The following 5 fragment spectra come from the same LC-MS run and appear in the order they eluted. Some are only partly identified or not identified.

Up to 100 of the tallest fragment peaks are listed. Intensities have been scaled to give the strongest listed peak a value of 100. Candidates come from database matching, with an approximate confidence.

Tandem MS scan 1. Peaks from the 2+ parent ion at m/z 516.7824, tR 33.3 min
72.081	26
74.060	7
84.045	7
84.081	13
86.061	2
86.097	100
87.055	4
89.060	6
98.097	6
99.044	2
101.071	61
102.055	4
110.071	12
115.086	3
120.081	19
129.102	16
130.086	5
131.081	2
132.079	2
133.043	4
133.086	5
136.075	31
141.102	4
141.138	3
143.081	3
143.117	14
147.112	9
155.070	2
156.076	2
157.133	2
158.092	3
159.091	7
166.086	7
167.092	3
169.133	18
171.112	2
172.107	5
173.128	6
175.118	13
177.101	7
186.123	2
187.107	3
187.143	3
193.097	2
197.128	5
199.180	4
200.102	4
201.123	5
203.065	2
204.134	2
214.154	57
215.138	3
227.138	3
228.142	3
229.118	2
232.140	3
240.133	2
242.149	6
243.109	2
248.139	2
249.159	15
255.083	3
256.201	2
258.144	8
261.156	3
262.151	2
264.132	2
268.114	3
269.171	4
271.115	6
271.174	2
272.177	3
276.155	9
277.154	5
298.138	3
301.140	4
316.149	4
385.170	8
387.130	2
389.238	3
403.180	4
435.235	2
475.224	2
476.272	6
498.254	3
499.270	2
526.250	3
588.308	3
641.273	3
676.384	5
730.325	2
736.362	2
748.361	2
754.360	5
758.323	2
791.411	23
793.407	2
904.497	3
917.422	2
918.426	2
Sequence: [+57.0215]-AIDSLSIEK, more likely than not, 75%; alternatively something unlisted, less likely, 25%
Observed mass: 1031.550 Da
Assigned peaks: 84.045 (imm. E-H2O), 84.081 (imm. K-NH3), 86.097 (imm. L/I), 101.071 (a1), 102.055 (imm. E), 129.102 (y1-H2O), 130.086 (y1-NH3), 147.112 (y1), 173.128 (int(SL-CO)), 201.123 (int(SL)), 203.065 (int(DS)), 214.154 (a2), 229.118 (int(ID)), 242.149 (b2), 258.144 (y2-H2O), 276.155 (y2), 298.138 (int(IDS-H2O)), 316.149 (int(IDS)), 389.238 (y3), 403.180 (int(DSLS)), 476.272 (y4), 676.384 (y6), 791.411 (y7), 904.497 (y8)

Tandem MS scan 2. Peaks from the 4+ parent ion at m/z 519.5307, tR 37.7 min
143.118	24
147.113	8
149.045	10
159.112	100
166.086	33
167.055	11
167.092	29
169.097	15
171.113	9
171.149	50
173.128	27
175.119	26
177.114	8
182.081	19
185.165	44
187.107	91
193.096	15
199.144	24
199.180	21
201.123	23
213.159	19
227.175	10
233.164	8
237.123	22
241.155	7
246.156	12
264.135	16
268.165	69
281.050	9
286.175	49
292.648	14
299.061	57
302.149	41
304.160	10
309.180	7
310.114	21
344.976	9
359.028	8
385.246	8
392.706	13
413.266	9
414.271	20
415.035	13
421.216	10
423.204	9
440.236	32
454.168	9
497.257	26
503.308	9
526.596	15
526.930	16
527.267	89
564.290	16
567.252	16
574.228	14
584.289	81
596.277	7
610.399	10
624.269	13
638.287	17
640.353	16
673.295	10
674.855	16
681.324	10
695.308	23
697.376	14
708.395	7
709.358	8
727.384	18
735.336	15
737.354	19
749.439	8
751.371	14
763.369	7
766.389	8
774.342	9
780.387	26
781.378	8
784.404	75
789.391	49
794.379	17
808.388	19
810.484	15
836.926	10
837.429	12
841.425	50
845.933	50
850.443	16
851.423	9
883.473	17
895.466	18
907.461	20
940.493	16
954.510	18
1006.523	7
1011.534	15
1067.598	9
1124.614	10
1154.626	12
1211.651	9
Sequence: VSVVLGGDHSLAVGSISGH[+57.0215]AR, more likely than not, 70%; alternatively something unlisted, less likely, 30%
Observed mass: 2074.094 Da
Assigned peaks: 143.118 (int(LG-CO)), 159.112 (a2), 169.097 (b2-H2O), 171.113 (int(LG)), 171.149 (int(VV-CO)), 173.128 (int(SL-CO)), 175.119 (y1), 185.165 (int(VL-CO)), 187.107 (b2), 199.144 (int(VV)), 201.123 (int(SL)), 213.159 (int(VL)), 246.156 (y2), 268.165 (b3-H2O), 286.175 (b3), 292.648 (y5++), 310.114 (int(GDH)), 385.246 (b4), 392.706 (y7++), 421.216 (y8++), 423.204 (y3-NH3), 440.236 (y3), 497.257 (y4), 526.596 (y16+++), 526.930 (y16+++ iso1), 564.290 (y17+++), 584.289 (y5), 674.855 (y13++), 697.376 (y6), 766.389 (y7-H2O), 780.387 (y16-H2O++), 784.404 (y7), 789.391 (y16++), 836.926 (y17-H2O++), 837.429 (y17-H2O++ iso1), 841.425 (y8), 845.933 (y17++), 895.466 (y18++), 940.493 (y9), 1011.534 (y10), 1124.614 (y11), 1211.651 (y12)

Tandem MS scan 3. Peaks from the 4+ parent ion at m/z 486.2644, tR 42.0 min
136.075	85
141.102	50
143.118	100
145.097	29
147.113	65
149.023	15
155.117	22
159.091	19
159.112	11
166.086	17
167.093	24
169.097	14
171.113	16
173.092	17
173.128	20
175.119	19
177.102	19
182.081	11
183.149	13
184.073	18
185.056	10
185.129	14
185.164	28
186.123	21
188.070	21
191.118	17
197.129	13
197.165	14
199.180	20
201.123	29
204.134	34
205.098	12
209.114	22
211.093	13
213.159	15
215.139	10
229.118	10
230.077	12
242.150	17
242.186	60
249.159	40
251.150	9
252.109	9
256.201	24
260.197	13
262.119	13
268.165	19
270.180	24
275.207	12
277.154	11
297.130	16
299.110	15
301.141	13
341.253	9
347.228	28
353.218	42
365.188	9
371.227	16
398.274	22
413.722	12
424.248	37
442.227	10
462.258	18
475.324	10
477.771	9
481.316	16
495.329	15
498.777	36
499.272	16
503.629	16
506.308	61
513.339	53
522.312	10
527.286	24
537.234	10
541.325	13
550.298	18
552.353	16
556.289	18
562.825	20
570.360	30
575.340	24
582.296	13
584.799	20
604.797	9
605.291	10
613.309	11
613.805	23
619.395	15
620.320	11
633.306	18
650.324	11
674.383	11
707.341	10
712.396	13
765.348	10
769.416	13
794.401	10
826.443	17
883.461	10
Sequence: none found
Observed mass: 1941.028 Da

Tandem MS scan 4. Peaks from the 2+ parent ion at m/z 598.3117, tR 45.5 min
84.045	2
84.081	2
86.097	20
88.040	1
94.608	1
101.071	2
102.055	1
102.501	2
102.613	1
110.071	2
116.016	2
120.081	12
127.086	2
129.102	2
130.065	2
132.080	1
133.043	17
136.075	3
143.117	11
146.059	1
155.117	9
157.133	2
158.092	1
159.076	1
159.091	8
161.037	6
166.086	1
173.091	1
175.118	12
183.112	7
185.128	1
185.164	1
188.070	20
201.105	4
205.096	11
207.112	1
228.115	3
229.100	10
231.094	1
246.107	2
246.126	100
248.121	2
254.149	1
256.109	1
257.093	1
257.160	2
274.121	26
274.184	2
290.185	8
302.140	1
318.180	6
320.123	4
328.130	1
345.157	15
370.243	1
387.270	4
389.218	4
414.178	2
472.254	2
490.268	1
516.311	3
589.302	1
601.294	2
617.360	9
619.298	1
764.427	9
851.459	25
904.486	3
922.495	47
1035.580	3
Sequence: C[+57.0215]LASFTELVR, almost certain, 99%
Mods: carbamidomethylation on C1; Formula: C52H86N14O16S; Matched intensity: 67%; Observed mass: 1194.609 Da; Specificity: one end was not made by the enzyme
Assigned peaks: 84.045 (imm. E-H2O), 86.097 (imm. L/I), 102.055 (imm. E), 120.081 (imm. F), 133.043 (a1), 157.133 (int(LA-CO)), 158.092 (y1-NH3), 159.076 (int(AS)), 175.118 (y1), 185.128 (int(LA)), 246.126 (a2), 256.109 (b2-H2O), 257.160 (y2-NH3), 274.121 (b2), 274.184 (y2), 345.157 (b3), 370.243 (y3-NH3), 387.270 (y3), 414.178 (b4-H2O), 516.311 (y4), 589.302 (prec-H2O++), 617.360 (y5), 764.427 (y6), 851.459 (y7), 904.486 (y8-H2O), 922.495 (y8), 1035.580 (y9)

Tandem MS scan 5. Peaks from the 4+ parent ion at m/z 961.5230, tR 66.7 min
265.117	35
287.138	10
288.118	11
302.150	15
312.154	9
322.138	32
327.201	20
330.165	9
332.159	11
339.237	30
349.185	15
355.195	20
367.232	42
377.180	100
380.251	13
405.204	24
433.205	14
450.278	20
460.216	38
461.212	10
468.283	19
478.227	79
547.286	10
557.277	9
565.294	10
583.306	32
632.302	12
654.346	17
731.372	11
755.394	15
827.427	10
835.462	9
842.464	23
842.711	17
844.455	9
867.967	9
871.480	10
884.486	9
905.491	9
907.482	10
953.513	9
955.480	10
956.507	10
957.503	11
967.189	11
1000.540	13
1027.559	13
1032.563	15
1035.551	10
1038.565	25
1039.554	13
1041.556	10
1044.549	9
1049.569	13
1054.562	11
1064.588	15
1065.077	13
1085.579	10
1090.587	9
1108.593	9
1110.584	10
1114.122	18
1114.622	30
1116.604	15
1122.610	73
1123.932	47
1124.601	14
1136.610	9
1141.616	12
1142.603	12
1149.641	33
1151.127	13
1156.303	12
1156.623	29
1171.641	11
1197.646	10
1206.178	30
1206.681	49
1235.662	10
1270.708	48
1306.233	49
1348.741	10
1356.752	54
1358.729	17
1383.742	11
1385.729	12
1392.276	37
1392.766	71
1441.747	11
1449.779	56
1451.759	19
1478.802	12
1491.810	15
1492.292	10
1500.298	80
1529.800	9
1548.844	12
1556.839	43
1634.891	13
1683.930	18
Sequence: [+57.0215]-VGYTPGVLTDATAELAVSLLLTTC[+57.0215]RRLPEAIEEVK, less likely, 25%; alternatively something unlisted, more likely than not, 75%
Observed mass: 3842.063 Da
Assigned peaks: 265.117 (int(YT)), 288.118 (int(TDA)), 312.154 (int(LTD-H2O)), 322.138 (int(GYT)), 330.165 (int(LTD)), 349.185 (a3), 355.195 (int(TPGV)), 367.232 (int(PGVL)), 377.180 (b3), 460.216 (b4-H2O), 468.283 (int(PGVLT)), 478.227 (b4), 557.277 (b5-H2O), 583.306 (int(PGVLTD)), 632.302 (b6), 731.372 (b7), 844.455 (b8), 1000.540 (y27+++), 1027.559 (y9), 1064.588 (y18++), 1114.122 (y19++), 1114.622 (y19++ iso1), 1122.610 (y31+++), 1149.641 (y20++), 1156.303 (y32+++), 1206.178 (y21++), 1206.681 (y21++ iso1), 1270.708 (y22++), 1306.233 (y23++), 1356.752 (y24++), 1383.742 (y25-NH3++), 1392.276 (y25++), 1392.766 (y25++ iso1), 1449.779 (y26++), 1491.810 (y27-NH3++), 1500.298 (y27++), 1556.839 (y28++), 1634.891 (y30++)

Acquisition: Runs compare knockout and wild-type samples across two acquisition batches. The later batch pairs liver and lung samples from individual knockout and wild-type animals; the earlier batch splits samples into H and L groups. The peptides result from digestion with trypsin. Precursors were fragmented using HCD.